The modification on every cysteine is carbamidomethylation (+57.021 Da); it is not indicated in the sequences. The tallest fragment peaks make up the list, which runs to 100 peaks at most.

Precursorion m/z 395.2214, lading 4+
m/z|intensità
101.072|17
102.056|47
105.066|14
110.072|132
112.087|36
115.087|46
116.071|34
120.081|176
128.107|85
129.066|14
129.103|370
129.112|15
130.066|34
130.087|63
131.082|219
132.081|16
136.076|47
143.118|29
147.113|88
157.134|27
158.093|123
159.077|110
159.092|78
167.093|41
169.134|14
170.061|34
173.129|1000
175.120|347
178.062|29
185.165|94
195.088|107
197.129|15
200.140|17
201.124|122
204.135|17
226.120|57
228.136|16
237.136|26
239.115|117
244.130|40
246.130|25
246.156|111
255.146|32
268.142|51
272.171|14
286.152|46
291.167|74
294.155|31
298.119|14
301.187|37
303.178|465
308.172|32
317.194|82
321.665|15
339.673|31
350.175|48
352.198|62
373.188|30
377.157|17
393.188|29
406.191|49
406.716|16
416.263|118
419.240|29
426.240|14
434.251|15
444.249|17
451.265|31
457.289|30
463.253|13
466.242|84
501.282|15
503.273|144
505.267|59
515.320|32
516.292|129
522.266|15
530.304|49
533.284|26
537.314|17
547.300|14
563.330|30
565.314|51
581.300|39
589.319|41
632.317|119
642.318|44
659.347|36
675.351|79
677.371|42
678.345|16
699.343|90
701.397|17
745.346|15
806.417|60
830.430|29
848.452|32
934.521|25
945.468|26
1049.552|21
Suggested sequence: SISLKDKFENLGAR (0.99)
Elemental formula: C69H116N20O22 | Matched intensity: 44% | Backbone bonds with an ion: 11 of 13 | Protein match: Heat shock protein 60 (hsp60, Q1K566) | Residues: 82-95 | Species: Neurospora crassa | Observed mass: 1576.856 Da
Peak identities: 101.072 = int. GA-CO, 102.056 = E immonium, 112.087 = R-NH3 immonium, 120.081 = F immonium, 129.066 = int. GA, 129.112 = R immonium, 158.093 = y1-NH3+, 173.129 = a2+, 175.120 = y1+, 200.140 = int. NL-CO, 201.124 = b2+, 228.136 = int. NL, 244.130 = int. KD, 246.156 = y2+, 286.152 = y3-NH3+, 303.178 = y3+, 321.665 = y6-NH3++, 416.263 = y4+, 444.249 = int. SLKD, 451.265 = b8-H2O++, 530.304 = y5+, 589.319 = y10++, 642.318 = y6-NH3+, 659.347 = y6+, 806.417 = y7+, 934.521 = y8+, 1049.552 = y9+

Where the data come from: The biological material was derived from Neurospora crassa. Conditions of this sample: strain: FGSC 2489; genotype: wild type; medium: Vogel's salts, pre-grown on 2% sucrose; treatment: D-xylose; dose: 2 mM; time: 2 minute. Cleaved with trypsin. For these measurements the instrument was Q Exactive.